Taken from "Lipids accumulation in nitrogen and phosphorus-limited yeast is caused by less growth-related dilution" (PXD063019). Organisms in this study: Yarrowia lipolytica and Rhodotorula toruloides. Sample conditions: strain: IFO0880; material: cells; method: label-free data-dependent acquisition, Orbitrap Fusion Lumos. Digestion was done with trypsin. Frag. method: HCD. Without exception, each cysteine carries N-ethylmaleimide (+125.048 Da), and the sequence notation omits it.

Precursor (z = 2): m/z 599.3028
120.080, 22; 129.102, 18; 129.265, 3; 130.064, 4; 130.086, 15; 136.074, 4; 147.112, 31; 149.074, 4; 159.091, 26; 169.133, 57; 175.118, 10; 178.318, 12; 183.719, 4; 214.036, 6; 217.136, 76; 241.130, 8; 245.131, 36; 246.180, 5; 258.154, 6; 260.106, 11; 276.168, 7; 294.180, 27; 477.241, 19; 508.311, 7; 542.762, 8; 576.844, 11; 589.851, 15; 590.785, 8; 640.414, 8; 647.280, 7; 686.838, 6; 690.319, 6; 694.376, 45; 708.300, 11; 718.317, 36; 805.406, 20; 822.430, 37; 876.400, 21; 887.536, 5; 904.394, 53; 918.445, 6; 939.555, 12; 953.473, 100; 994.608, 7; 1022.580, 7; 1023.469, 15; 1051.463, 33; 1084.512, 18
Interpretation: LMMQGEYVVK
Est. probability: 99%
Modified residues: none
Theoretical neutral mass: 1196.5934 Da
Intensity explained: 50%
Bonds covered: 7 of 9
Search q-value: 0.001
Measured neutral mass: 1196.591 Da
Order not shown by the fragments: G5-E6, Y7-V8
Ions assigned:
* 147.112 = y1
* 246.180 = y2
* 508.311 = y4
* 694.376 = y6
* 822.430 = y7
* 953.473 = y8
* 477.241 = y8++
* 1084.512 = y9
* 542.762 = y9++
* 245.131 = b2
* 129.102 = y1-H2O
* 130.086 = y1-NH3
* 805.406 = y7-NH3
* 217.136 = a2
* 590.785 = precursor-NH3++
* 260.106 = internal MQ
* 136.074 = Y immonium